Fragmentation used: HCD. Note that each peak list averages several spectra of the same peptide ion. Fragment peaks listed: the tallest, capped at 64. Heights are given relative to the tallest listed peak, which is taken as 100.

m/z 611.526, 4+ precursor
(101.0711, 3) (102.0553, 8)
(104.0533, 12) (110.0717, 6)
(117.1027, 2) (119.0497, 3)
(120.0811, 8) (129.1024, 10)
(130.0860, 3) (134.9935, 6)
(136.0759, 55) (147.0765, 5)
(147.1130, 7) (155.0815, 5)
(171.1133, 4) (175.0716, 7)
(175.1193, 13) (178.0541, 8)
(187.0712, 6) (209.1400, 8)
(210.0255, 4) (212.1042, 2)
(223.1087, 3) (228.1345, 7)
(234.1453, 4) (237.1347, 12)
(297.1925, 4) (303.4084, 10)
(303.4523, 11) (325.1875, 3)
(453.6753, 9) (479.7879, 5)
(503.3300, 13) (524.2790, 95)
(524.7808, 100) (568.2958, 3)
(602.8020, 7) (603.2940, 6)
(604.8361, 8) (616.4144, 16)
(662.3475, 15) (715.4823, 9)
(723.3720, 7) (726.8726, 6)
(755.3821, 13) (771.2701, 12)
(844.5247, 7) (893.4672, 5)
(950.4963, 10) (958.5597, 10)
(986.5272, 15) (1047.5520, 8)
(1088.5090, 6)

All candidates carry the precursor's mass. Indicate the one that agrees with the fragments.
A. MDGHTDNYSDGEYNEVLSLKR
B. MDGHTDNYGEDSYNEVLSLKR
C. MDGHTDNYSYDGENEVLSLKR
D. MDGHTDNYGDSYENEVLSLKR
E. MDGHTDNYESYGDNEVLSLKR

B, MDGHTDNYGEDSYNEVLSLKR.

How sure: very high, 99%
Identified fragments: 102.0553 [Imm-E] | 104.0533 [Imm-M] | 110.0717 [Imm-H] | 136.0759 [Imm-Y] | 175.1193 [y1] | 479.7879 [y8^2+] | 503.3300 [y4] | 604.8361 [y10^2+] | 616.4144 [y5] | 662.3475 [y11^2+] | 715.4823 [y6] | 726.8726 [y12^2+] | 755.3821 [y13^2+] | 771.2701 [b7] | 844.5247 [y7] | 958.5597 [y8]